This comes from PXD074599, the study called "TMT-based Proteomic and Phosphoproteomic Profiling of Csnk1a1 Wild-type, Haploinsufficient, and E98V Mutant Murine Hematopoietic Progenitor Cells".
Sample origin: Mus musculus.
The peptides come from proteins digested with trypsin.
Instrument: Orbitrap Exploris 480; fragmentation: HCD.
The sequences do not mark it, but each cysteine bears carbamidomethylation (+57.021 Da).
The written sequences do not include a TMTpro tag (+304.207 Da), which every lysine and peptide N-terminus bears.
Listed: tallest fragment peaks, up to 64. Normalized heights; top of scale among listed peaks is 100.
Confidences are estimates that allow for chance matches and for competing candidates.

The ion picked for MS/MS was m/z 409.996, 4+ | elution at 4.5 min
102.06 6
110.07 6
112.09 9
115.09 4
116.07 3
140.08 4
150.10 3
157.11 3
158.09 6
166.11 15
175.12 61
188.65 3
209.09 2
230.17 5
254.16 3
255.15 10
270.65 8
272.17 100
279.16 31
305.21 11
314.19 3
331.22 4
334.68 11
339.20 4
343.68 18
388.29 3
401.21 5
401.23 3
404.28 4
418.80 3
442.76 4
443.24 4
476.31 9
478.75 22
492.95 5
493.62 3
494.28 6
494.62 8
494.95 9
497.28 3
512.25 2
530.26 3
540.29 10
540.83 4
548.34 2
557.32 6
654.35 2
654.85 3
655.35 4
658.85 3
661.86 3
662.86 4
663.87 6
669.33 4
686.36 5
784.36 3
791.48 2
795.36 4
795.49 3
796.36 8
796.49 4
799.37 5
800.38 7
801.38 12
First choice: VKDEPQ(+0.98)RR
Confidence: 0.99
Explained intensity: 48%
Protein: Non-histone chromosomal protein HMG-17 (Hmgn2, P09602)
Protein positions: 17-24
Measured neutral mass: 1635.955 Da
Residues whose order the peaks leave open: P5-Q6
Labelled peaks: 175.12 y1, 279.16 y4(2+), 343.68 y5(2+), 166.11 y2(2+), 801.38 y6, 305.21 whole tag, 334.68 y5-18(2+), 540.29 y4-17, 112.09 immonium R-17, 476.31 b3(2+), 270.65 y4-17(2+), 158.09 y1-17, 102.06 immonium E, 557.32 y4, 686.36 y5, 404.28 b1, 443.24 y3-17, 331.22 y2, 669.33 y5-17, 540.83 b4(2+), 784.36 y6-17, 314.19 y2-17, 418.80 b2(2+), 157.11 y1-18, 548.34 int KD, 512.25 int EPQ(+0.98)R